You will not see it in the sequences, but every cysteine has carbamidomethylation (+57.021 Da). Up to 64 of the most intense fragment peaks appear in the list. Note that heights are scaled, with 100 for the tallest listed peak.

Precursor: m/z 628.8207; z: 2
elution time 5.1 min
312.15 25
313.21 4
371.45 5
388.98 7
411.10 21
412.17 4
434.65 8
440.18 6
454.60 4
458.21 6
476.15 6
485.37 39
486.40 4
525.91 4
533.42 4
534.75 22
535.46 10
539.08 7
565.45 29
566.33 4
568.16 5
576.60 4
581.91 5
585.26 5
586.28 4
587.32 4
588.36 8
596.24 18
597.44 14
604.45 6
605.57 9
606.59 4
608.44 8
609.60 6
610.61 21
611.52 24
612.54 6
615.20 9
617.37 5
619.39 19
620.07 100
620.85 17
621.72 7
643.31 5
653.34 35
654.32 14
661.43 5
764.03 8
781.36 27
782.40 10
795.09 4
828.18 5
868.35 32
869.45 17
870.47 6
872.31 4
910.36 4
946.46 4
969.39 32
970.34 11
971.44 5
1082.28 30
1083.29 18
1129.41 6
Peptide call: STVTSQGGQVHR
Est. probability: 99%
PTMs: none | Chemical formula: C50H85N19O19 | Theoretical neutral mass: 1255.6269 Da | Matched intensity: 62% | Backbone bonds with an ion: 11 of 11 | Order not shown by the fragments: none
Ion assignments:
312.15 25 <y2>
313.21 4 <?>
371.45 5 <?>
388.98 7 <b4>
411.10 21 <y3>
412.17 4 <y3 isotope>
434.65 8 <y8++>
440.18 6 <?>
454.60 4 <?>
458.21 6 <b5-H2O>
476.15 6 <b5>
485.37 39 <y9++>
486.40 4 <?>
525.91 4 <?>
533.42 4 <?>
534.75 22 <y10++>
535.46 10 <?>
539.08 7 <y4>
565.45 29 <?>
566.33 4 <?>
568.16 5 <?>
576.60 4 <?>
581.91 5 <?>
585.26 5 <y11++>
586.28 4 <?>
587.32 4 <?>
588.36 8 <?>
596.24 18 <y5>
597.44 14 <?>
604.45 6 <?>
605.57 9 <?>
606.59 4 <?>
608.44 8 <?>
609.60 6 <?>
610.61 21 <?>
611.52 24 <?>
612.54 6 <?>
615.20 9 <?>
617.37 5 <?>
619.39 19 <?>
620.07 100 <precursor-H2O++>
620.85 17 <?>
621.72 7 <?>
643.31 5 <b7-H2O>
653.34 35 <y6>
654.32 14 <y6 isotope>
661.43 5 <?>
764.03 8 <?>
781.36 27 <y7>
782.40 10 <y7 isotope>
795.09 4 <?>
828.18 5 <?>
868.35 32 <y8>
869.45 17 <y8 isotope>
870.47 6 <?>
872.31 4 <?>
910.36 4 <?>
946.46 4 <?>
969.39 32 <y9>
970.34 11 <y9 isotope>
971.44 5 <?>
1082.28 30 <b11>
1083.29 18 <b11 isotope>
1129.41 6 <?>

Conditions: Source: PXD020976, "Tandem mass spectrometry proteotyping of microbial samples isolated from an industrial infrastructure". Proteins were cut into peptides with trypsin. The instrument used was LTQ Orbitrap. MS2 resolution: low (0.5 m/z tolerance).